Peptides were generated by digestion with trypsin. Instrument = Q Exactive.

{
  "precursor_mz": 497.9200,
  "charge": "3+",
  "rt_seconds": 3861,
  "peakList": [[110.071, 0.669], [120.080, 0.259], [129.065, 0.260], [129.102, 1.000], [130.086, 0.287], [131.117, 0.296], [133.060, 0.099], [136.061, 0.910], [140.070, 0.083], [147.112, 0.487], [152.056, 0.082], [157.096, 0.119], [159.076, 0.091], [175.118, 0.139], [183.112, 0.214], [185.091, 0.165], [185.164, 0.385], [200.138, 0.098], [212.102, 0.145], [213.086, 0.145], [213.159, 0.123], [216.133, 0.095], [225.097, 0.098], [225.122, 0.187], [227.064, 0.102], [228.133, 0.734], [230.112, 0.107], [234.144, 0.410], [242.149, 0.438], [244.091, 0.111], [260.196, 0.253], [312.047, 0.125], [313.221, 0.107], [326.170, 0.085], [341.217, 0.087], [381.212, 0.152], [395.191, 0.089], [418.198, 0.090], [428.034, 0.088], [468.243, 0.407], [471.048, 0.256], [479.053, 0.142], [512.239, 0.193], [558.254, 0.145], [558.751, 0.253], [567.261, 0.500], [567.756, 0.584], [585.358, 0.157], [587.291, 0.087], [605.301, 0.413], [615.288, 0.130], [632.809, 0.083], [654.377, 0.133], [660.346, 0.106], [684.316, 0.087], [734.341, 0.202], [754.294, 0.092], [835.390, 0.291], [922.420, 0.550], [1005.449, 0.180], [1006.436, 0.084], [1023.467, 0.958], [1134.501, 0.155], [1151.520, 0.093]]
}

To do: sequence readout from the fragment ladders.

Converting the precursor at m/z 497.9200 (3+) to neutral mass gives 1490.738 Da.

We read the y series from the C-terminus, starting from water plus a proton (19.018):
y1 147.112: +128.094 = K
y2 234.144: +87.032 = S
y3 381.212: +147.068 = F
y4 468.243: +87.031 = S
y5 605.301: +137.058 = H
y6 734.341: +129.040 = E
y7 835.390: +101.049 = T
y8 922.420: +87.030 = S
y9 1023.467: +101.047 = T
y10 1151.520: +128.053 = Q
Going from the last y ion to the whole peptide (MH+): 340.23 = a gap (residues unknown)

The b series goes from the N-terminus, and its starting value is a proton (1.007):
b 129.065: +128.058 = a gap (could be Q, or A + G, in either order)
b 228.133: +99.068 = V
b 341.217: +113.084 = L/I

Partial sequence: <gap 128.058>VLQTSTEHSFSK. L = Leu or Ile.

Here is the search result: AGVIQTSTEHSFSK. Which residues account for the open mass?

Gap 128.058 -> AG (128.059)
Whole peptide: calculated 1490.737 Da, measured 1490.738.

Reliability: 99%
Ions assigned:
m/z 110.071: imm. H
m/z 120.080: imm. F
m/z 129.065: b2
m/z 129.102: y1-H2O
m/z 130.086: y1-NH3
m/z 147.112: y1
m/z 157.096: internal GV
m/z 185.164: internal VI-CO
m/z 200.138: a3
m/z 212.102: internal QT-H2O
m/z 213.159: internal VI
m/z 216.133: y2-H2O
m/z 225.097: internal HS
m/z 228.133: b3
m/z 230.112: internal QT
m/z 234.144: y2
m/z 242.149: internal IQ
m/z 313.221: a4
m/z 341.217: b4
m/z 381.212: y3
m/z 418.198: y7++
m/z 468.243: y4
m/z 512.239: y9++
m/z 567.261: y10-H2O++
m/z 567.756: y10-NH3++
m/z 587.291: y5-H2O
m/z 605.301: y5
m/z 632.809: y11++
m/z 734.341: y6
m/z 835.390: y7
m/z 922.420: y8
m/z 1005.449: y9-H2O
m/z 1006.436: y9-NH3
m/z 1023.467: y9
m/z 1134.501: y10-NH3
m/z 1151.520: y10